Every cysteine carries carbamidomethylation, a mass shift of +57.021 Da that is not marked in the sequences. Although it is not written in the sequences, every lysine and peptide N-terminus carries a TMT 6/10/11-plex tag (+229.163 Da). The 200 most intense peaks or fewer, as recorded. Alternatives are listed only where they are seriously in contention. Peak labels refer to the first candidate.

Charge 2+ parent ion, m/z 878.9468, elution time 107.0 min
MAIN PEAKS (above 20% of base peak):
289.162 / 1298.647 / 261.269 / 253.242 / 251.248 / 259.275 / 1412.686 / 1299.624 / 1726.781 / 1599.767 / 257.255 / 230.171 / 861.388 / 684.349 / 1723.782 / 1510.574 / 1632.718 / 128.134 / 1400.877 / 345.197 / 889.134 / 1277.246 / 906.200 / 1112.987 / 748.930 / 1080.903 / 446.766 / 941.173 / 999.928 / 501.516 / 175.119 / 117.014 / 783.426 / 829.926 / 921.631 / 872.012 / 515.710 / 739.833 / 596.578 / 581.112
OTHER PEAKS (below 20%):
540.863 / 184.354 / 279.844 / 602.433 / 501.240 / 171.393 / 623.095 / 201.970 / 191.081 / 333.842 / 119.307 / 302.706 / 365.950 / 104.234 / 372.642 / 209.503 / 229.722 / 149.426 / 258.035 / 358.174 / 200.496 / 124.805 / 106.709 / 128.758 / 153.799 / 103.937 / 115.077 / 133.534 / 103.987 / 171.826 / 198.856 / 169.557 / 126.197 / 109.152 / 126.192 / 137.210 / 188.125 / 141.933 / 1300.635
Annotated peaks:
- 128.134: tag reporter
- 175.119: y1
- 230.171: whole tag
- 289.162: y2
- 345.197: b1
- 501.240: y4
- 684.349: b4
- 783.426: b5
- 861.388: y7
- 1298.647: y11
- 1412.686: y12
ID: DNPQVISLCPDNR 99%
Modifications: only the fixed ones; Chemical formula: C70[13C]4H122N21[15N]O25S; Theoretical neutral mass: 1755.8777 Da; Precursor mass error: +0.8 ppm; Intensity explained: 23%; Precursor neutral mass: 1755.879 Da; Order not fixed by the main ion series: P3-Q4, S7-C9, P10-D11

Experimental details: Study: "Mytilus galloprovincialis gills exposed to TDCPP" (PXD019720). Sample origin: Mytilus galloprovincialis. Proteolysis was carried out with trypsin. Tandem mass spectra were obtained on LTQ Orbitrap Elite.